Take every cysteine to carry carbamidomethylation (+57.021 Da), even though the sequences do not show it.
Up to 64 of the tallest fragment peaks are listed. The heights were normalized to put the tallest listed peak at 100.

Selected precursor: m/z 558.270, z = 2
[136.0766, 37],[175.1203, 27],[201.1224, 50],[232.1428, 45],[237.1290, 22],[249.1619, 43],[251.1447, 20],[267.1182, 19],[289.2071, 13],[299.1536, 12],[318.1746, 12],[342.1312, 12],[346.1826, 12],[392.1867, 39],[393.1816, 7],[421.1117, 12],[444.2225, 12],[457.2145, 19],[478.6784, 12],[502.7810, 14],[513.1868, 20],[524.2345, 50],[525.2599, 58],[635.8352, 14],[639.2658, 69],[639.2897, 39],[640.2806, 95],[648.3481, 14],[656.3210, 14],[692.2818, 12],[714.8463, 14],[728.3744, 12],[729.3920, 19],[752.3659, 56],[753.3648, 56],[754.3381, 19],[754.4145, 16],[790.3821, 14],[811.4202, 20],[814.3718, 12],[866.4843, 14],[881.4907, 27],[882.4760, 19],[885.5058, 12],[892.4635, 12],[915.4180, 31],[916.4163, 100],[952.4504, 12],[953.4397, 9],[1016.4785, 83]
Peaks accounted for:
y1	175.1203
y2	232.1428
y5	639.2658
y6	752.3659
y7	915.4180
y8	1016.4785
b2	201.1224
b3-H2O	346.1826
int(YID)	392.1867
Y immonium	136.0766
Suggested sequence: VTYIDYEGR
Certainty: 99%
Other contenders: none
Modified residues: none
Formula: C50H74N12O17
Theoretical neutral mass: 1114.5295 Da
Share of listed intensity explained: 32%
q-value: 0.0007
Source protein: Cleavage and polyadenylation specificity factor subunit 2 (CPSF2, Q9P2I0)
Location: 535-543
Protein's organism: Homo sapiens
Observed mass: 1114.525 Da
Residues the ladder does not order: D5-E7

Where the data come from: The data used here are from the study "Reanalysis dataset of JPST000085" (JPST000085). Sample from Homo sapiens. Sample details: strain: 585A1 induced pluripotent stem cell line; material: cells. Proteins were subjected to digestion with trypsin. Acquisition was done on TripleTOF 5600.